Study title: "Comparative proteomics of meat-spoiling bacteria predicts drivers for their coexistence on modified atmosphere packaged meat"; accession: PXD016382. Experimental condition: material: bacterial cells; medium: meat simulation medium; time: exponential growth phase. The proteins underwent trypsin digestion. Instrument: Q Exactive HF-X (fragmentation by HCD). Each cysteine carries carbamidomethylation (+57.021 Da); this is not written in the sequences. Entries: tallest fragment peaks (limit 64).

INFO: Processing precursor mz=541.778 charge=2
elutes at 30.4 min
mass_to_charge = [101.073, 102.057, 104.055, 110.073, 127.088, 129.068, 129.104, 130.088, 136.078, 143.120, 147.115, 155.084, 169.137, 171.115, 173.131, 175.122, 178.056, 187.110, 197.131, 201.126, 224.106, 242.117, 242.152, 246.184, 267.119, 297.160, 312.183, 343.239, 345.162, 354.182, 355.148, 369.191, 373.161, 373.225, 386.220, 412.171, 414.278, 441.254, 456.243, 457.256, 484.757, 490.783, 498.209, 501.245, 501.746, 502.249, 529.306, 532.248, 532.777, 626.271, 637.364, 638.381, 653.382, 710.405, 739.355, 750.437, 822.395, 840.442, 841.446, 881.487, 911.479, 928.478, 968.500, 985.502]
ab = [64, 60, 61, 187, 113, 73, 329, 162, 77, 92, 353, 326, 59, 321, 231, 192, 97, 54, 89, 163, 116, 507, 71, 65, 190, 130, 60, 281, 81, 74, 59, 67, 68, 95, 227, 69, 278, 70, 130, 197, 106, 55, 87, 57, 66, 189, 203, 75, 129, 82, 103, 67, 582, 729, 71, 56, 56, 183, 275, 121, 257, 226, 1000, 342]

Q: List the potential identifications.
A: PGSMGPVAPNR, high

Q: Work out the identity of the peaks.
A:
175.122: y1
386.220: y3
457.256: y4
653.382: y6
710.405: y7
841.446: y8
928.478: y9
985.502: y10
155.084: b2
242.117: b3
373.161: b4
369.191: y3-NH3
224.106: b3-H2O
355.148: b4-H2O
412.171: b5-H2O
127.088: a2
345.162: a4
532.777: p-H2O(2+)
104.055: Imm-M